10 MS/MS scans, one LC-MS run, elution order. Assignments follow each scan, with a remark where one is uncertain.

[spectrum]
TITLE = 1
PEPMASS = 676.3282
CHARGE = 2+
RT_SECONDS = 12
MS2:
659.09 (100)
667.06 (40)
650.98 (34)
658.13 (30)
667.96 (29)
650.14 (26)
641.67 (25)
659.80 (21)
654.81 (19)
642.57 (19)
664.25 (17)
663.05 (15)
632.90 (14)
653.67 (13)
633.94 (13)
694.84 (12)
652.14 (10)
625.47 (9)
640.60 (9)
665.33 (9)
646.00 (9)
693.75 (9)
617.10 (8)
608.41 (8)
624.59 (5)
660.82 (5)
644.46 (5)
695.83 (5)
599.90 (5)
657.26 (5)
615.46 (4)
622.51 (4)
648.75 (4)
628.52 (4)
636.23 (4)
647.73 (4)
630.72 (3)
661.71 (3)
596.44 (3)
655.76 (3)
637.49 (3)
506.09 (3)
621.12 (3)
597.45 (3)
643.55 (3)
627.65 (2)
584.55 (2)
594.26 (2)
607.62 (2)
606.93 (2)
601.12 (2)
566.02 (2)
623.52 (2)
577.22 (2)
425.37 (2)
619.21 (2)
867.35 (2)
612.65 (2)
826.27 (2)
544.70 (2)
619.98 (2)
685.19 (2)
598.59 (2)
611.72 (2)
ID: none found

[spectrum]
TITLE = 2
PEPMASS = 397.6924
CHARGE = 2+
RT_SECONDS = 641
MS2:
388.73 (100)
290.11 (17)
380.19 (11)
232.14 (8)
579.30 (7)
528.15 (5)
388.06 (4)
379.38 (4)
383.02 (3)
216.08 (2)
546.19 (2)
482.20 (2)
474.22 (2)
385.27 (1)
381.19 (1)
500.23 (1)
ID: QSPSYGR
Posterior probability: 70%
Alternative assignments: other (30%)
Explained peaks: 216.08 = b2, 232.14 = y2, 290.11 = y5(2+), 383.02 = b4-NH3, 388.73 = precursor-H2O(2+), 546.19 = b5-NH3, 579.30 = y5

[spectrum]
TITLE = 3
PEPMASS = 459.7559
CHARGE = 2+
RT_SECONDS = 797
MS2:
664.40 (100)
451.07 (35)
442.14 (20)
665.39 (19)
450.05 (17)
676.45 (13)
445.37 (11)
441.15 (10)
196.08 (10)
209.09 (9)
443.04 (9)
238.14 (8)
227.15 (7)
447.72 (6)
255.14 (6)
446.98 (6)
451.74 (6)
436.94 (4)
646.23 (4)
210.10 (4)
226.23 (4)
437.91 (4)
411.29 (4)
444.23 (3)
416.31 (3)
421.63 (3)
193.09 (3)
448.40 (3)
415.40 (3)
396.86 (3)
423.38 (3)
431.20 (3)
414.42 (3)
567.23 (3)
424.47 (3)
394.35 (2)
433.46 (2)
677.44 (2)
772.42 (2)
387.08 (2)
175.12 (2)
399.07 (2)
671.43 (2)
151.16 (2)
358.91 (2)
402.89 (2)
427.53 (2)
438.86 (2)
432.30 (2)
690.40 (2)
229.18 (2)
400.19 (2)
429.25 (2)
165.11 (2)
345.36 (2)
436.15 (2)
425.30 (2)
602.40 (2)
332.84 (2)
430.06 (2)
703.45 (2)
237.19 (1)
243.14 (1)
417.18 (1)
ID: no reliable match

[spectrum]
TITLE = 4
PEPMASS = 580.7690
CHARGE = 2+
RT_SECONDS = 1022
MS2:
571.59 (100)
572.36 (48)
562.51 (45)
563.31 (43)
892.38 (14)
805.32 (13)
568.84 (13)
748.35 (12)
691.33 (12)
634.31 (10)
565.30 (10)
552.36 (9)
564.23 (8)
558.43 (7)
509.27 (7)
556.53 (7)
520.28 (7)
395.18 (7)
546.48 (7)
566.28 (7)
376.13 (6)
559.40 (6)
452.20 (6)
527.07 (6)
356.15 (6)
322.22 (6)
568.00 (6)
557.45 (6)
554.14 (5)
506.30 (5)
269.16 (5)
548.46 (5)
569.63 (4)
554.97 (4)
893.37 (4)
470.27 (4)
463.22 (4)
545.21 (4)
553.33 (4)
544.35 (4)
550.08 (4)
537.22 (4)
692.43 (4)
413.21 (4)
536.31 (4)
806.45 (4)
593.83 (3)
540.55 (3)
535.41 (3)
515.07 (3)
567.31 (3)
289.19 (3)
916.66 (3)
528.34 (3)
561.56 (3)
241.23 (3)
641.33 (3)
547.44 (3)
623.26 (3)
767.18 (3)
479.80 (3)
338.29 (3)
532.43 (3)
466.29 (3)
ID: no confident match

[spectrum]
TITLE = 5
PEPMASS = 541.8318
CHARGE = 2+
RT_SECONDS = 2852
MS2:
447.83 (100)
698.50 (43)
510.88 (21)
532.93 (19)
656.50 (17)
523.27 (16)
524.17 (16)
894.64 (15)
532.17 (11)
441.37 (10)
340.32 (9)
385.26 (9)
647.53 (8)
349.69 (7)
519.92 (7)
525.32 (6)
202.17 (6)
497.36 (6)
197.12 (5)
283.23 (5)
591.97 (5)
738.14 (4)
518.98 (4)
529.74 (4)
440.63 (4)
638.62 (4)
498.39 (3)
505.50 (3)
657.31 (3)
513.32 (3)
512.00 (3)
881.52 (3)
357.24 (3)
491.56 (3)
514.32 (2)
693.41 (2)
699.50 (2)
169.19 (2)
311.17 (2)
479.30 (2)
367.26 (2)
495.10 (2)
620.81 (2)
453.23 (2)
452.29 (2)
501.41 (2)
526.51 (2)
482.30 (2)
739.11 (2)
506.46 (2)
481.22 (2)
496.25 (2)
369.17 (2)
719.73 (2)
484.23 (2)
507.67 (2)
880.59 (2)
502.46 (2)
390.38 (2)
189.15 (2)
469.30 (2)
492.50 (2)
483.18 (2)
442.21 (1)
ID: TSPVPVLTIR
Posterior probability: 70%
Alternative assignments: other (30%)
Explained peaks: 357.24 = a4, 367.26 = b4-H2O, 385.26 = b4, 447.83 = y8(2+), 482.30 = b5, 532.93 = precursor-H2O(2+), 698.50 = y6, 699.50 = y6 iso1, 894.64 = y8

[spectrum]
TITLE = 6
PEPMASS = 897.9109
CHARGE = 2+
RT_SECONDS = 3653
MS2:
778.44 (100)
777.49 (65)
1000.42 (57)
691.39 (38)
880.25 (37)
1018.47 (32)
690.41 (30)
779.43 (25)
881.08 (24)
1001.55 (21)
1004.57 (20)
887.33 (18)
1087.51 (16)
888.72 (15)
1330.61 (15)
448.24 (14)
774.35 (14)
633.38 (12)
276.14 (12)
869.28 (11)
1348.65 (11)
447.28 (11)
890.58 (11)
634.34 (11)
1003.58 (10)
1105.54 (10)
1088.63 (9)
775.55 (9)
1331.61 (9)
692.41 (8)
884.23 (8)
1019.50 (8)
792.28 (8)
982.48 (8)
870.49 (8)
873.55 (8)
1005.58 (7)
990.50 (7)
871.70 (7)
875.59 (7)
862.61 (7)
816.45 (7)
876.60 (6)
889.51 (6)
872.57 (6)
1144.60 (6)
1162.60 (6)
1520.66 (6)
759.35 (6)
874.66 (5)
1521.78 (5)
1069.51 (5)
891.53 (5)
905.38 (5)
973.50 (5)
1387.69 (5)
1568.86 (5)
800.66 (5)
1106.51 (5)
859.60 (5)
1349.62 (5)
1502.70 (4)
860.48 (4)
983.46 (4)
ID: none found

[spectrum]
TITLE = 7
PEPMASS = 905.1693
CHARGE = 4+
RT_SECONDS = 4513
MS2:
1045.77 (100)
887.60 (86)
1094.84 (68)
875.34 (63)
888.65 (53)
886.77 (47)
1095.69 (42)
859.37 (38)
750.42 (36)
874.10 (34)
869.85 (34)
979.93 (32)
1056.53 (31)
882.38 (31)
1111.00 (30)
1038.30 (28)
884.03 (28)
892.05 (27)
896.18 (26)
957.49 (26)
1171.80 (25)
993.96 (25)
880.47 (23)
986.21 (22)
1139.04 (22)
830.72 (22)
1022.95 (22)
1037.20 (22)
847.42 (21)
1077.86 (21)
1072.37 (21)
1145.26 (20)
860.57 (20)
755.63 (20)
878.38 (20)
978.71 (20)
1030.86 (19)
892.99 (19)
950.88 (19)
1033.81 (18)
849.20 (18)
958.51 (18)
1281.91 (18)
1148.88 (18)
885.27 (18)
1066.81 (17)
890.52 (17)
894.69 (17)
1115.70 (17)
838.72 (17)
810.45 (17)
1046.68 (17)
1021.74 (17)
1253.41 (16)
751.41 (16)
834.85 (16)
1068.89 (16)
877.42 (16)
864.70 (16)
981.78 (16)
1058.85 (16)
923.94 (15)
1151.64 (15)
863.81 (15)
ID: IGVIDASDADVGGDGSVDDSLTTSEFTSGVSSSNSIR
Posterior probability: 85%
Alternative assignments: other (15%)
Explained peaks: 750.42 = y7, 751.41 = y7 iso1, 957.49 = b10, 958.51 = b10 iso1, 979.93 = b21(2+), 1045.77 = y20(2+), 1056.53 = b11, 1281.91 = y26(2+)

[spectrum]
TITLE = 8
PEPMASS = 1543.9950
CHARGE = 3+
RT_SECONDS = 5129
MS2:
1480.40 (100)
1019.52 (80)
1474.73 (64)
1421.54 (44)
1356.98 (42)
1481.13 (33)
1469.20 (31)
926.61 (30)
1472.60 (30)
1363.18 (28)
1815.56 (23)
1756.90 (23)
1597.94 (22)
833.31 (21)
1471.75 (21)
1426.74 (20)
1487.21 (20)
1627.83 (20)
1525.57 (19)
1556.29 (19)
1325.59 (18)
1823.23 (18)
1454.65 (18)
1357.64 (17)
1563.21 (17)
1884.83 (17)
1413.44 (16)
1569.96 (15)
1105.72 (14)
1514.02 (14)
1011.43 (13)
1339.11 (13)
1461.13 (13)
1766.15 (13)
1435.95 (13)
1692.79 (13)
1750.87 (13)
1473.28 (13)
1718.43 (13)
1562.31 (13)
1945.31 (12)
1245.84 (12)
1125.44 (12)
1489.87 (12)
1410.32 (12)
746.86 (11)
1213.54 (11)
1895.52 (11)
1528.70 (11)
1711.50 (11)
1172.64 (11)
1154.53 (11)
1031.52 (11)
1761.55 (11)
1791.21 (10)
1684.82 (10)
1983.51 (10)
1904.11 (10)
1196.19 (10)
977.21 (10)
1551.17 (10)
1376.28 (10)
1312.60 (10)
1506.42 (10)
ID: unidentified

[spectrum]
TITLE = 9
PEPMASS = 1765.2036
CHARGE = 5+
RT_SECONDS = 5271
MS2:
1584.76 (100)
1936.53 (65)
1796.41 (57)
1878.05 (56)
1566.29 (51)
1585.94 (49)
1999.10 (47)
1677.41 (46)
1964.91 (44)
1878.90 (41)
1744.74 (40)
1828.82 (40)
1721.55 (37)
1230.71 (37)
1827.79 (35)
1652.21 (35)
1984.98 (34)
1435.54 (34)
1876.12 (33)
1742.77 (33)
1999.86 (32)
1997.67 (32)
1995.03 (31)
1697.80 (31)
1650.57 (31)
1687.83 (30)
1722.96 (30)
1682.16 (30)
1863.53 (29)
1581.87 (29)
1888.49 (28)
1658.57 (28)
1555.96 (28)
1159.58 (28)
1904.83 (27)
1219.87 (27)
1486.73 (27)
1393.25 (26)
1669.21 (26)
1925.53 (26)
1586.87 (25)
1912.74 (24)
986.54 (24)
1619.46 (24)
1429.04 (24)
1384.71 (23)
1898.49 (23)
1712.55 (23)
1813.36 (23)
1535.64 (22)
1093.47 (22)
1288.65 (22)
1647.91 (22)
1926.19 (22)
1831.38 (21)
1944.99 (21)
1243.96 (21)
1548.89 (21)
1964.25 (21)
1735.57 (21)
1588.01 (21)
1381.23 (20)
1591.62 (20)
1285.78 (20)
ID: no peptide assigned

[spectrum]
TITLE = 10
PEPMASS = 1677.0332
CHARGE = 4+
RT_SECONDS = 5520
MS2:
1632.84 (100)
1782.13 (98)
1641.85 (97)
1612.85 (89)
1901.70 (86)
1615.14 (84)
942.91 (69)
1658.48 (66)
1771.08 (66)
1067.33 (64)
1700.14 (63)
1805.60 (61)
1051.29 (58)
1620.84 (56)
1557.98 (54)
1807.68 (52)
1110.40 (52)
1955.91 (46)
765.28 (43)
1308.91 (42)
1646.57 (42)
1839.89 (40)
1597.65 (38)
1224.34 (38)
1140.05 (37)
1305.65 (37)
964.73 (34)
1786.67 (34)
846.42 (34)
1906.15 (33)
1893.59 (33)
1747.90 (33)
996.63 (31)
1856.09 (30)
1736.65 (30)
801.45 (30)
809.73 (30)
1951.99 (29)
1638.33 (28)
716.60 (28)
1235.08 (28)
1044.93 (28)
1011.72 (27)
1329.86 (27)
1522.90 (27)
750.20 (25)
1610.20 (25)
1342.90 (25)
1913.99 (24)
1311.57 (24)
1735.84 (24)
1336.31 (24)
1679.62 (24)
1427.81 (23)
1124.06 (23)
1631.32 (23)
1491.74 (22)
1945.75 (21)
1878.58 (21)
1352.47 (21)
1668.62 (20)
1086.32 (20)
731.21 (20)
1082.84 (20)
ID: unassigned

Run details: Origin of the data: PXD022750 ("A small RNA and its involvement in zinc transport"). The sample is from Haloferax volcanii. Recorded for this sample: strain: H66; genotype: wild type; material: cells; extract: cytosolic fraction; medium: Hv-Ca medium with uracil; time: exponential phase (OD650 0.6-0.74). Proteolysis was carried out with trypsin. Fragmentation by CID; spectra measured on LTQ Orbitrap Velos. Fragment tolerance: 0.5 m/z.